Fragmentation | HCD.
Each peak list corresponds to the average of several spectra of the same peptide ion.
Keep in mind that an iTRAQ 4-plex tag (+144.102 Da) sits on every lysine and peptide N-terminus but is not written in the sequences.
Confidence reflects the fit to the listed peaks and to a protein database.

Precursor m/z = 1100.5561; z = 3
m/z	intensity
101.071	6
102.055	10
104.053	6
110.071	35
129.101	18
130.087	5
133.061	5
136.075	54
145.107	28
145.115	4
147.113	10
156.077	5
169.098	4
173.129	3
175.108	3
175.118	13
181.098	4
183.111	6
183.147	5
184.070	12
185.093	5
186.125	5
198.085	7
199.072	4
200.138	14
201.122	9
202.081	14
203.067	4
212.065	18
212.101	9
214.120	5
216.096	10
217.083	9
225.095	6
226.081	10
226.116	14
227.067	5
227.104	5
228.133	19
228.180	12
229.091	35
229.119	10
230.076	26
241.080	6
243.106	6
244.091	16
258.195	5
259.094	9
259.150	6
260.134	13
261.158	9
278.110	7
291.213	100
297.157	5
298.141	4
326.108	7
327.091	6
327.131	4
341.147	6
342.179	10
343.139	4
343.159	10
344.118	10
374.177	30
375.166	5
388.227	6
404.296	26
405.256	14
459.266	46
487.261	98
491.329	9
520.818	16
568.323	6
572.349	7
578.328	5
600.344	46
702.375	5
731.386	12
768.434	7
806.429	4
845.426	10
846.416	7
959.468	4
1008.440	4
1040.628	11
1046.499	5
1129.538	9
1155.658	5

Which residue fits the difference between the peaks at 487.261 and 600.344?
Here the gap is 113.083, a match for leucine or isoleucine (L/I) with its residue mass of 113.084.

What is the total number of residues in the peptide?
The peptide is 25 residues long.

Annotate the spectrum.
291.213 y_1 +K; 404.296 y_2 +L; 491.329 y_3 +S; 768.434 y_5 +YN; 1040.628 y_6 +K; 520.818 y_6^2; 1155.658 y_7 +D; 578.328 y_7^2; 806.429 y_11^2; 260.134 b_1 +D; 374.177 b_2 +N; 487.261 b_3 +L; 600.344 b_4 +I; 731.386 b_5 +M; 845.426 b_6 +N; 959.468 b_7 +N; 1046.499 b_8 +S; 459.266 a_3; 572.349 a_4; 173.129 SL-CO internal; 183.111 SL-H2O internal; 184.070 NS-H2O internal; 186.125 VN-CO internal; 200.138 NL-CO internal; 201.122 SL internal; 202.081 NS internal; 214.120 VN internal; 228.133 NL internal; 229.091 NN internal; 230.076 ND internal; 278.110 YN internal; 342.179 LNN internal; 343.159 DNL internal; 344.118 NDN internal; 388.227 DK internal; 104.053 immonium M; 136.075 immonium Y; 145.107 intact tag; 846.416 b_6 iso1

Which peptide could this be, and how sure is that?
DNLIMNNSSVNDNLLNNDDKYNSLK, almost certain